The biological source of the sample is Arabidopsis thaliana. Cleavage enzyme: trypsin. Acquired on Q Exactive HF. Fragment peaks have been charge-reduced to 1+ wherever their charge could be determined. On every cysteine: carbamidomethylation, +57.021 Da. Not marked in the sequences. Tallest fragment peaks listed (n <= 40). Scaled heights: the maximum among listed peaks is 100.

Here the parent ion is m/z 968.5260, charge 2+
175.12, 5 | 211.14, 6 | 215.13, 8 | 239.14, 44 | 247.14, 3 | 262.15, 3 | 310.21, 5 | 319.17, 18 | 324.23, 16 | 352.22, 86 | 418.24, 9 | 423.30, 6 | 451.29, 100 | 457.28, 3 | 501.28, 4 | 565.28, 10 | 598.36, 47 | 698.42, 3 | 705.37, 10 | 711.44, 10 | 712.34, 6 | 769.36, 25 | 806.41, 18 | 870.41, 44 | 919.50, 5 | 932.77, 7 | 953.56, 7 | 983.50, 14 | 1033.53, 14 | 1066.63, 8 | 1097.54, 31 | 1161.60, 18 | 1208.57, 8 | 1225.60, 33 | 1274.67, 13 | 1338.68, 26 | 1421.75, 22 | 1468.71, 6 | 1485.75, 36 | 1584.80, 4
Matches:
1. [+27.9949]-IPLVFLQNITGFM[+15.9949]VGSR 90%
Molecular formula: C89H142N22O24S | Calculated monoisotopic mass: 1935.0288 Da | Mass error: +4.5 ppm | Intensity explained: 92% | Backbone bonds with an ion: 15 of 16 | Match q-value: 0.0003 | Residues whose order the peaks leave open: I1-P2
Matched peaks:
175.12, 5 y1 | 211.14, 6 a2 | 215.13, 8 unknown | 239.14, 44 b2 | 247.14, 3 internal VF | 262.15, 3 y2 | 310.21, 5 internal PLV | 319.17, 18 y3 | 324.23, 16 a3 | 352.22, 86 b3 | 418.24, 9 y4 | 423.30, 6 a4 | 451.29, 100 b4 | 457.28, 3 internal PLVF | 501.28, 4 y5-CH4SO | 565.28, 10 y5 | 598.36, 47 b5 | 698.42, 3 internal PLVFLQ | 705.37, 10 y7-CH4SO | 711.44, 10 b6 | 712.34, 6 y6 | 769.36, 25 y7 | 806.41, 18 y8-CH4SO | 870.41, 44 y8 | 919.50, 5 y9-CH4SO | 932.77, 7 unknown | 953.56, 7 unknown | 983.50, 14 y9 | 1033.53, 14 unknown | 1066.63, 8 b9 | 1097.54, 31 y10 | 1161.60, 18 y11-CH4SO | 1208.57, 8 y11-NH3 | 1225.60, 33 y11 | 1274.67, 13 unknown | 1338.68, 26 y12 | 1421.75, 22 y13-CH4SO | 1468.71, 6 unknown | 1485.75, 36 y13 | 1584.80, 4 unknown